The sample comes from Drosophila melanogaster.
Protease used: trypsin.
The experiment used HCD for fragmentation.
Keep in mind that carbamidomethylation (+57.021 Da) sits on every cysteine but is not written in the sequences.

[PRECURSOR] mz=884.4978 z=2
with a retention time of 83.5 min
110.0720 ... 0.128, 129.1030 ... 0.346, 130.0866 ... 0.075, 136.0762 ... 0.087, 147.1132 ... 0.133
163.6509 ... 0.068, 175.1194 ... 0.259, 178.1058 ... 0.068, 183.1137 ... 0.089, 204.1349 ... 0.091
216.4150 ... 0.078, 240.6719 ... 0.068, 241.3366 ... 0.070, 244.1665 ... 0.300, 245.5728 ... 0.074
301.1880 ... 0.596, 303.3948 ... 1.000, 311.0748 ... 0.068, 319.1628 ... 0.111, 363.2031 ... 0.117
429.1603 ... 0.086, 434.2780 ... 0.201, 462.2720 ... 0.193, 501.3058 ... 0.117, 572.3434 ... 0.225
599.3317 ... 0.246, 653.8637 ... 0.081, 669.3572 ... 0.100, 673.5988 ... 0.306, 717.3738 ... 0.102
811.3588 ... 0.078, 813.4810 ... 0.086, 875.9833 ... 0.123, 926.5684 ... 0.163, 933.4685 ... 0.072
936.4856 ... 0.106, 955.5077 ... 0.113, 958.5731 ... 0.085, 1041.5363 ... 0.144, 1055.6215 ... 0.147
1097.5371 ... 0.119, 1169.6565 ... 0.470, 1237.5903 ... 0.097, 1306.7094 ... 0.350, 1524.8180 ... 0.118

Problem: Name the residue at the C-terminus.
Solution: Lysine (K)

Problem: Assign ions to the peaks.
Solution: 147.1132 y1 +K; 244.1665 y2 +P; 301.1880 y3 +G; 501.3058 y5 +SI; 572.3434 y6 +A; 813.4810 y8 +QI; 926.5684 y9 +L; 1055.6215 y10 +E; 1169.6565 y11 +N; 1306.7094 y12 +H; 653.8637 y12 2+; 363.2031 b3 +KAY; 462.2720 b4 +V; 599.3317 b5 +H; 955.5077 b8 +NEL; 1524.8180 b14; 129.1030 y1-H2O; 130.0866 y1-NH3; 183.1137 b2-NH3; 669.3572 b12-NH3 2+; 434.2780 a4; 875.9833 precursor-NH3 2+; 110.0720 imm(H); 136.0762 imm(Y)

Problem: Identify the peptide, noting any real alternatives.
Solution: KAYVHNELQIASIGPK
Estimated confidence: secure
Next best: none in contention